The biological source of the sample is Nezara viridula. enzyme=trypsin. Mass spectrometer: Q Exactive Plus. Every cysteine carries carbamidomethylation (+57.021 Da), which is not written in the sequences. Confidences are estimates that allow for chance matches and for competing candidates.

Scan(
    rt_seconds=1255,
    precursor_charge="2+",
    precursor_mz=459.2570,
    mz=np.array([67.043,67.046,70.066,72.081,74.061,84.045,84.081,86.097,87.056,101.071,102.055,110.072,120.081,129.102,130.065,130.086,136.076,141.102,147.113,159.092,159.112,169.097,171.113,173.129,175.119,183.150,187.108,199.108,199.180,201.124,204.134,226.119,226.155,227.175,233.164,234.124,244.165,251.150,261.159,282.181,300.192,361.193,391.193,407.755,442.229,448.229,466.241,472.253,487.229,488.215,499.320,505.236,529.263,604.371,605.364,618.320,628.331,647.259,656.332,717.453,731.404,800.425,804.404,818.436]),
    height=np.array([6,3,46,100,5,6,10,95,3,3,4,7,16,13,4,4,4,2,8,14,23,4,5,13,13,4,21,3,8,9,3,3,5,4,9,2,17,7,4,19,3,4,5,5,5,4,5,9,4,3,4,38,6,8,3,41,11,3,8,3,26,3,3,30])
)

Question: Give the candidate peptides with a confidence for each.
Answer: VSLLNSER (99%)

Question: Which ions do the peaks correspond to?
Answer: 72.081 is Imm-V, 84.045 is Imm-E-H2O, 86.097 is Imm-L/I, 87.056 is Imm-N, 102.055 is Imm-E, 159.112 is a2, 169.097 is b2-H2O, 173.129 is int(SL-CO), 175.119 is y1, 187.108 is b2, 199.180 is int(LL-CO), 201.124 is int(SL), 227.175 is int(LL), 282.181 is b3-H2O, 300.192 is b3, 391.193 is y3, 487.229 is y4-H2O, 488.215 is y4-NH3, 505.236 is y4, 618.320 is y5, 731.404 is y6, 800.425 is y7-H2O, 818.436 is y7

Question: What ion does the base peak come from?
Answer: The ion Imm-V gives the peak at m/z 72.081; it corresponds to the immonium ion of valine.

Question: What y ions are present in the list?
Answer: y1, y3, y4, y5, y6 and y7.